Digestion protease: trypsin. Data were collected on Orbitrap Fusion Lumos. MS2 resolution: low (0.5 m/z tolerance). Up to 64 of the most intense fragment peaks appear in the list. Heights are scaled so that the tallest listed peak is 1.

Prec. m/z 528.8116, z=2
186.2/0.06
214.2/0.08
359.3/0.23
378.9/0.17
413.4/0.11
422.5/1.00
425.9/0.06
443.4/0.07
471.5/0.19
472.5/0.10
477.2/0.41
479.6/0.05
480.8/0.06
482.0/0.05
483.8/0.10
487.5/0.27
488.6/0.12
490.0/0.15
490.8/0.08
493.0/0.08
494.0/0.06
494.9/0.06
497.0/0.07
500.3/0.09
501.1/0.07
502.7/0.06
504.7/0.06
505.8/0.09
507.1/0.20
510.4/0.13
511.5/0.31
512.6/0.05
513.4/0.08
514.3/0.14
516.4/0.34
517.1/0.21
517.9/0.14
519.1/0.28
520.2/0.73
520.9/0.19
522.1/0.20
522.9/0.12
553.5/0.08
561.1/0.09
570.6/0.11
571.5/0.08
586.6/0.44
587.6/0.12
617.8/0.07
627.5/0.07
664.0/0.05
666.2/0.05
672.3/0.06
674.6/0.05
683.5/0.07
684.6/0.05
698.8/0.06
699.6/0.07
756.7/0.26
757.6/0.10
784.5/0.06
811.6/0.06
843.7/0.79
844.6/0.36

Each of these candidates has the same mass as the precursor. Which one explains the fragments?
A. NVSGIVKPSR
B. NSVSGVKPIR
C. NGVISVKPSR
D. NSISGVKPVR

A, NVSGIVKPSR. Counting the matched b and y ions gives 12 for A, 5 for B, 7 for C and 1 for D.

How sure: 0.98
Peak identities:
| m/z | ion |
|---|---|
| 422.5 | y8^2+ |
| 843.7 | y8 |
| 520.2 | prec-H2O^2+ |
| 586.6 | y5 |
| 844.6 | y8 isotope |
| 487.5 | y4 |
| 756.7 | y7 |
| 359.3 | y3 |
| 471.5 | b5 |
| 378.9 | y7^2+ |
| 587.6 | y5 isotope |
| 488.6 | y4 isotope |
| 570.6 | b6 |
| 757.6 | y7 isotope |
| 214.2 | b2 |
| 553.5 | b6-NH3 |
| 443.4 | a5 |
| 699.6 | y6 |
| 186.2 | a2 |